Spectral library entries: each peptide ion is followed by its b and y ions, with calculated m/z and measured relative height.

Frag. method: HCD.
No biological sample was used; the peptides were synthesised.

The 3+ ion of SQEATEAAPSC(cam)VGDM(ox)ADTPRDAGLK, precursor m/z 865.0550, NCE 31
147.113, 24 "y1"
216.098, 100 "b2"
260.197, 4 "y2"
317.218, 4 "y3"
345.140, 92 "b3"
388.255, 52 "y4"
416.178, 29 "b4"
429.246, 5 "y8(2+)"
517.225, 12 "b5"
595.795, 4 "y11(2+)"
646.268, 24 "b6"
653.309, 4 "y12(2+)"
681.820, 4 "y13(2+)"
717.305, 8 "b7"
756.436, 25 "y7"
788.342, 13 "b8"
857.484, 52 "y8"
972.511, 11 "y9"
1043.548, 9 "y10"
1190.583, 1 "y11"
1362.632, 18 "y13"

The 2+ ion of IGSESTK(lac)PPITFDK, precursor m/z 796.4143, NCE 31
147.113, 20 "y1"
171.113, 15 "b2"
258.145, 8 "b3"
262.140, 6 "y2"
387.187, 13 "b4"
388.195, 1 "b7(2+)"
409.208, 13 "y3"
474.219, 2 "b5"
510.256, 24 "y4"
592.314, 6 "b11(2+)"
603.324, 5 "y10(2+)"
623.340, 1 "y5"
720.393, 11 "y6"
739.872, 2 "y13(2+)"
817.445, 100 "y7"
1017.562, 13 "y8"
1118.609, 8 "y9"
1183.620, 1 "b11"
1205.641, 21 "y10"
1334.684, 2 "y11"
1421.716, 1 "y12"

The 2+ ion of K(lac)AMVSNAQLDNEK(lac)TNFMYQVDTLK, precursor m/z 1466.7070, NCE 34
147.113, 13 "y1"
272.160, 40 "b2"
361.245, 11 "y3"
403.201, 100 "b3"
476.271, 16 "y4"
502.269, 10 "b4"
575.340, 23 "y5"
703.398, 12 "y6"
774.381, 8 "b7"
866.462, 14 "y7"
997.502, 22 "y8"
1144.571, 12 "y9"
1258.614, 12 "y10"
1359.661, 14 "y11"
1559.777, 10 "y12"

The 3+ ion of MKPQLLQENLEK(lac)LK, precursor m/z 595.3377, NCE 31
147.113, 100 "y1"
260.143, 51 "b2"
260.197, 23 "y2"
295.181, 43 "y4(2+)"
299.673, 28 "b5(2+)"
356.215, 12 "b6(2+)"
408.745, 4 "y6(2+)"
420.244, 17 "b7(2+)"
460.313, 66 "y3"
484.765, 5 "b8(2+)"
485.254, 7 "b4"
537.295, 9 "y8(2+)"
589.356, 89 "y4"
598.329, 44 "b10(2+)"
598.338, 44 "b5"
650.380, 2 "y10(2+)"
702.440, 42 "y5"
711.422, 22 "b6"
762.935, 23 "y12(2+)"
816.483, 58 "y6"
826.983, 23 "y13(2+)"
945.525, 50 "y7"
968.523, 4 "b8"
1073.584, 12 "y8"
1082.566, 2 "b9"
1186.668, 1 "y9"
1299.752, 10 "y10"

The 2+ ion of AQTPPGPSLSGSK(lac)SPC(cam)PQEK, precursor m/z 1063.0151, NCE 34
200.103, 32 "b2"
276.155, 29 "y2"
301.151, 25 "b3"
501.267, 100 "y4"

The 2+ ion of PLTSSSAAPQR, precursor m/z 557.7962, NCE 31
175.119, 6 "y1"
211.144, 49 "b2"
303.178, 1 "y2"
312.192, 19 "b3"
399.224, 5 "b4"
400.230, 19 "y3"
402.204, 1 "y8(2+)"
452.728, 1 "y9(2+)"
471.267, 12 "y4"
486.256, 1 "b5"
509.270, 1 "y10(2+)"
542.305, 13 "y5"
573.288, 1 "b6"
629.337, 21 "y6"
644.325, 1 "b7"
715.362, 1 "b8"
716.369, 21 "y7"
803.401, 43 "y8"
812.415, 1 "b9"
904.448, 100 "y9"
1017.532, 21 "y10"

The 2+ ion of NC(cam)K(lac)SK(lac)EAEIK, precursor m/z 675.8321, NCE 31
147.113, 74 "y1"
260.197, 50 "y2"
295.163, 1 "y5(2+)"
389.239, 27 "y3"
395.221, 1 "y6(2+)"
460.277, 39 "y4"
538.795, 16 "y8(2+)"
589.319, 26 "y5"
602.779, 1 "b9(2+)"
789.435, 25 "y6"
876.467, 100 "y7"
1076.583, 56 "y8"

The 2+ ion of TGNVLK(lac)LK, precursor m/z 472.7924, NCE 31
147.113, 75 "y1"
159.076, 47 "b2"
260.197, 47 "y2"
273.119, 47 "b3"
372.188, 24 "b4"
460.313, 51 "y3"
485.272, 6 "b5"
573.397, 100 "y4"
672.465, 29 "y5"
786.508, 36 "y6"
843.530, 30 "y7"

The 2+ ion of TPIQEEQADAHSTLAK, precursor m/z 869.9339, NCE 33
147.113, 22 "y1"
199.108, 54 "b2"
218.150, 32 "y2"
312.192, 52 "b3"
331.234, 16 "y3"
432.282, 27 "y4"
440.250, 53 "b4"
519.314, 39 "y5"
569.293, 30 "b5"
610.781, 11 "b11(2+)"
654.297, 15 "b12(2+)"
656.373, 36 "y6"
698.336, 28 "b6"
704.821, 20 "b13(2+)"
714.342, 17 "y13(2+)"
727.410, 43 "y7"
761.363, 11 "b14(2+)"
770.884, 18 "y14(2+)"
796.881, 6 "b15(2+)"
819.410, 35 "y15(2+)"
842.437, 33 "y8"
897.431, 6 "b8"
913.474, 48 "y9"
1012.458, 15 "b9"
1041.532, 39 "y10"
1083.495, 13 "b10"
1170.575, 71 "y11"
1220.554, 6 "b11"
1299.618, 100 "y12"
1408.634, 5 "b13"
1427.676, 58 "y13"
1521.718, 5 "b14"
1540.760, 33 "y14"

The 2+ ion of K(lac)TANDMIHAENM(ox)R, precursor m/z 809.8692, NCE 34
175.119, 100 "y1"
302.171, 50 "b2"
373.208, 23 "b3"
565.240, 18 "y4"
602.278, 27 "b5"
636.277, 51 "y5"
709.811, 16 "y12(2+)"
773.336, 65 "y6"
886.420, 28 "y7"
1017.460, 16 "y8"
1132.487, 20 "y9"
1183.541, 44 "b10"
1246.530, 20 "y10"
1317.567, 36 "y11"

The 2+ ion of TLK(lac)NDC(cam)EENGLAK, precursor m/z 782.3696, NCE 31
147.113, 79 "y1"
215.139, 61 "b2"
218.150, 100 "y2"
316.174, 12 "y6(2+)"
331.234, 14 "y3"
388.255, 63 "y4"
402.681, 1 "b6(2+)"
415.255, 86 "b3"
460.711, 1 "y8(2+)"
502.298, 57 "y5"
529.298, 8 "b4"
631.341, 42 "y6"
644.325, 9 "b5"
731.846, 1 "y12(2+)"
760.384, 37 "y7"
804.356, 5 "b6"
1035.441, 4 "y9"
1149.484, 1 "y10"
1349.600, 1 "y11"

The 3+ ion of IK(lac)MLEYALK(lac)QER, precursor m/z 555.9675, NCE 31
175.119, 26 "y1"
216.614, 1 "y3(2+)"
304.162, 10 "y2"
314.207, 30 "b2"
316.672, 9 "y4(2+)"
344.191, 4 "b5(2+)"
373.214, 19 "y5(2+)"
408.732, 6 "y6(2+)"
432.220, 52 "y3"
445.248, 23 "b3"
461.241, 1 "b7(2+)"
490.264, 4 "y7(2+)"
558.332, 12 "b4"
632.336, 100 "y4"
687.375, 25 "b5"
745.420, 75 "y5"
816.457, 24 "y6"
850.438, 14 "b6"
921.475, 7 "b7"
979.521, 6 "y7"
1034.559, 3 "b8"
1108.563, 1 "y8"
1221.647, 1 "y9"

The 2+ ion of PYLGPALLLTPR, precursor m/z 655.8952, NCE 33
175.119, 14 "y1"
261.123, 83 "b2"
272.172, 7 "y2"
373.219, 4 "y3"
374.207, 11 "b3"
431.229, 8 "b4"
440.784, 4 "y8(2+)"
486.303, 8 "y4"
599.388, 14 "y5"
607.369, 3 "y11(2+)"
712.472, 7 "y6"
880.561, 51 "y8"
937.583, 100 "y9"
938.571, 43 "b9"
1050.667, 65 "y10"
1213.730, 16 "y11"